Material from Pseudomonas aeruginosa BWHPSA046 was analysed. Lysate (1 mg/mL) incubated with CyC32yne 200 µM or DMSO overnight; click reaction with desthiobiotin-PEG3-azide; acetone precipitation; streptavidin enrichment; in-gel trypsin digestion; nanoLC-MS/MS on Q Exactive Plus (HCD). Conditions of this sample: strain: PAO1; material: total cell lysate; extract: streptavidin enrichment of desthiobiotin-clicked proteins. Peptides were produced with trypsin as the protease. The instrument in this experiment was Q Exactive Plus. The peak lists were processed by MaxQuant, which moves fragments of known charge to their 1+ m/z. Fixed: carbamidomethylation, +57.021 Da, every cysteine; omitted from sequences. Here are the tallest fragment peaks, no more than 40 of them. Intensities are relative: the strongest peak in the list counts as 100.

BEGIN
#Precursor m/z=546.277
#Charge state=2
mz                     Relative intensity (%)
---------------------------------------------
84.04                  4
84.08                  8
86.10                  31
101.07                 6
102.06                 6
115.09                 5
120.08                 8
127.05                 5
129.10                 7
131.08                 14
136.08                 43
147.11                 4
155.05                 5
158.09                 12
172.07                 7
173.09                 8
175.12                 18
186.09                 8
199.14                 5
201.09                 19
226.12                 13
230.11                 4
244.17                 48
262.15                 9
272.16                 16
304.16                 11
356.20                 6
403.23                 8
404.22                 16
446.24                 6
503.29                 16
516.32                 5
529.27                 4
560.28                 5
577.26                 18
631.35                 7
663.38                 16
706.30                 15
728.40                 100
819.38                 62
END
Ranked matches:
#1 EAYPQVATGR	99%
PTMs: none
Calculated mass: 1090.5407 Da
Intensity explained: 49%
Backbone bonds with an ion: 6 of 9
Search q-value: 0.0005
From protein: D-aminoacyl-tRNA deacylase (dtd, Q9HUA4)
Position in protein: 115-124
Taxon: Pseudomonas aeruginosa
Order taken from the database: E1-A2, A7-G9
Identified fragments: imm(E-H2O) at 84.04, imm(Q) at 101.07, a(1)+ at 102.06, imm(Y) at 136.08, y(1)-NH3+ at 158.09, a(2)+ at 173.09, y(1)+ at 175.12, b(2)+ at 201.09, int(PQ) at 226.12, int(ATG) at 230.11, int(VAT) at 272.16, y(7)-NH3++ at 356.20, y(4)+ at 404.22, y(8)++ at 446.24, y(5)+ at 503.29, y(6)+ at 631.35, y(7)+ at 728.40